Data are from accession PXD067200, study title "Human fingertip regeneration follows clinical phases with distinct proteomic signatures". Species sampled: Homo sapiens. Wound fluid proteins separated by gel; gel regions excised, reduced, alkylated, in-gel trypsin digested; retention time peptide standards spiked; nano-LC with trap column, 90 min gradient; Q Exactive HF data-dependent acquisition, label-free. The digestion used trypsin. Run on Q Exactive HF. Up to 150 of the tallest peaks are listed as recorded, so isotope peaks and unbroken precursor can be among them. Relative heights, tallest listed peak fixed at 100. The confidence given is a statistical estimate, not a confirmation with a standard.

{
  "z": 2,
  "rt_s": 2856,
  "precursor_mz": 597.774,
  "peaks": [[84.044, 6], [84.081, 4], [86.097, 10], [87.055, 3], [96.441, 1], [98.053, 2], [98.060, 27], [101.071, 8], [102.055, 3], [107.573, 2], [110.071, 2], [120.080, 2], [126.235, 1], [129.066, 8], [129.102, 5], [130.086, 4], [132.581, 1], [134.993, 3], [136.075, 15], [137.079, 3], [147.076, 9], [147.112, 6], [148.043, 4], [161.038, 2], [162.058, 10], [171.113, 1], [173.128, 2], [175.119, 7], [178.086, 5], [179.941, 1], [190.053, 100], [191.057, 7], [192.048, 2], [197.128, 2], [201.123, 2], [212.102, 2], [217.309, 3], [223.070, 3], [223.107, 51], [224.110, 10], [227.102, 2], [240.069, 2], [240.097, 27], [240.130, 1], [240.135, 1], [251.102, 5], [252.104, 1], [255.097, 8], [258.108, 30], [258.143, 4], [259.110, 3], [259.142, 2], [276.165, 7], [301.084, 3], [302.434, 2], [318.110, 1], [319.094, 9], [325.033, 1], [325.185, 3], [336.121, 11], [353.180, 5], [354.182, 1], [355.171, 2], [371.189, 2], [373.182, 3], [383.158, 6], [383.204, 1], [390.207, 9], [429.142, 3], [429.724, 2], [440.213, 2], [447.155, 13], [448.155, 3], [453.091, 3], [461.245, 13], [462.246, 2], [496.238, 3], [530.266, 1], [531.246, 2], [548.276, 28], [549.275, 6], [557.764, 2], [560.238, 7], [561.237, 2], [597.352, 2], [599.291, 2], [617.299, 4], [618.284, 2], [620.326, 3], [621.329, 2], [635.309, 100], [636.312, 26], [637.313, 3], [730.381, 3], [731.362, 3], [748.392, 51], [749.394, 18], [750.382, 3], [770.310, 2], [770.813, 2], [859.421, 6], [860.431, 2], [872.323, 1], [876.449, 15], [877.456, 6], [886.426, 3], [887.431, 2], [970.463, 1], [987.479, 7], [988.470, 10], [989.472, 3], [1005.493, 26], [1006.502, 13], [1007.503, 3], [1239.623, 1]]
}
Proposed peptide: [Acetyl]-M[Oxidation]EQLSSANTR (prob. 99%)
Theoretical neutral mass: 1193.5347 Da; Matched intensity: 72%; Backbone bonds with an ion: 9 of 9; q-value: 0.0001; Protein match: Leukocyte elastase inhibitor (SERPINB1, P30740); Position in protein: 1-10; Observed mass: 1193.533 Da; Residues whose order the peaks leave open: none
Identified fragments: 635.309 [y6]; 190.053 [b1]; 748.392 [y7]; 258.108 [int EQ]; 548.276 [y5]; 240.097 [int EQ-H2O]; 636.312 [y6 M+1]; 1005.493 [y9]; 749.394 [y7 M+1]; 876.449 [y8]; 1006.502 [y9 M+1]; 461.245 [y4]; 447.155 [b3]; 988.470 [y9-NH3]; 86.097 [imm(L/I)]; 162.058 [a1]; 319.094 [b2]; 390.207 [y3]; 255.097 [b2-CH4SO]; 101.071 [imm(Q)]; 191.057 [b1 M+1]; 175.119 [y1]; 987.479 [y9-H2O]; 276.165 [y2]; 560.238 [b4]; 877.456 [y8 M+1]; 859.421 [y8-NH3]; 84.044 [imm(E-H2O)]; 383.158 [b3-CH4SO]; 549.275 [y5 M+1]; 353.180 [int EQL-H2O]; 617.299 [y6-H2O]; 730.381 [y7-H2O]; 259.110 [int EQ M+1]; 448.155 [b3 M+1]; 102.055 [imm(E)]; 496.238 [b4-CH4SO]; 87.055 [imm(N)]; 429.142 [b3-H2O]; 637.313 [y6 M+2]; 373.182 [y3-NH3]; 989.472 [y9-NH3 M+1]; 731.362 [y7-NH3]; 1007.503 [y9 M+2]; 301.084 [b2-H2O]; 561.237 [b4 M+1]; 371.189 [int EQL]; 860.431 [y8-NH3 M+1]; 259.142 [y2-NH3]; 618.284 [y6-NH3]; 201.123 [int LS]; 173.128 [int LS-CO]; 531.246 [y5-NH3]; 429.724 [y8-H2O²⁺]; 462.246 [y4 M+1]; 530.266 [y5-H2O]; 354.182 [int EQL-H2O M+1]